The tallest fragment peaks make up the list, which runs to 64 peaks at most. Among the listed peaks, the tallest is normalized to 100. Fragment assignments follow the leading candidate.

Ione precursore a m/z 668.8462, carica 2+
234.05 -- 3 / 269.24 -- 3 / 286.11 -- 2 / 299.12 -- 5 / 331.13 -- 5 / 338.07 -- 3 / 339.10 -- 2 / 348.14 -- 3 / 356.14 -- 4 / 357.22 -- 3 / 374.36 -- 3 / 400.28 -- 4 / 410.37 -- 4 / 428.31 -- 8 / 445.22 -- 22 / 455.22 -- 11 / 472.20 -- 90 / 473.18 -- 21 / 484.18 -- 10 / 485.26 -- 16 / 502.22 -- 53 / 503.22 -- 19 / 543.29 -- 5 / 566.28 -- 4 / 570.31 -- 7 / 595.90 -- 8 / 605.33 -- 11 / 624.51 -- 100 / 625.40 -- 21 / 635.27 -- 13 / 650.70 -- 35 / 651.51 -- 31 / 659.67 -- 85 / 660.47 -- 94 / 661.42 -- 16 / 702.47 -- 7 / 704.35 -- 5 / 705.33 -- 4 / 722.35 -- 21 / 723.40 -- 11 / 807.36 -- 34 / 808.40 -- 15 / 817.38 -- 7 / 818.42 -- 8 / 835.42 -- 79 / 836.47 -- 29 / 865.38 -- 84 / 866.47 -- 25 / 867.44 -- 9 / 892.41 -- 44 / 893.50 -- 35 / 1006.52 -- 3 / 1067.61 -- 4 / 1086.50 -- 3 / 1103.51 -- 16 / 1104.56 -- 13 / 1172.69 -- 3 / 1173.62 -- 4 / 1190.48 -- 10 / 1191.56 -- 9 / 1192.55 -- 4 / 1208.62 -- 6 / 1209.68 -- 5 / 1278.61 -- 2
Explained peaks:
  234.05 y2
  299.12 y6-H2O^2
  331.13 y3-NH3
  348.14 y3
  357.22 b3
  445.22 y4
  455.22 b4-NH3
  472.20 b4
  473.18 b4 isotope
  484.18 y5-H2O
  485.26 y5-NH3
  502.22 y5
  503.22 y5 isotope
  635.27 b5
  659.67 p-H2O^2
  702.47 y7
  704.35 b6-H2O
  722.35 b6
  723.40 b6 isotope
  817.38 b7-H2O
  818.42 b7-NH3
  835.42 b7
  836.47 b7 isotope
  865.38 y8
  866.47 y8 isotope
  892.41 b8
  1067.61 y10
  1086.50 b10-NH3
  1103.51 b10
  1104.56 b10 isotope
  1173.62 b11-NH3
  1190.48 b11
  1191.56 b11 isotope
Sequence: RLSDYSIGPNSK (99%)
Precursor mass error: -0.3 ppm; Matched intensity: 60%; Cleavages seen: 10 of 11; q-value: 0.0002; Source protein: Ubiquitin-like protein 4A (UBL4A, P11441); Species: Homo sapiens; Neutral mass: 1335.678 Da; Residues whose order the peaks leave open: R1-L2

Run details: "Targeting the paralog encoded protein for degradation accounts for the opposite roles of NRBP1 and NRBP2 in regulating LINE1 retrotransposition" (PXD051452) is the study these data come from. In terms of species, the sample is from Homo sapiens. The proteins had been digested by trypsin. Fragment masses are of low resolution, good to about 0.5 m/z.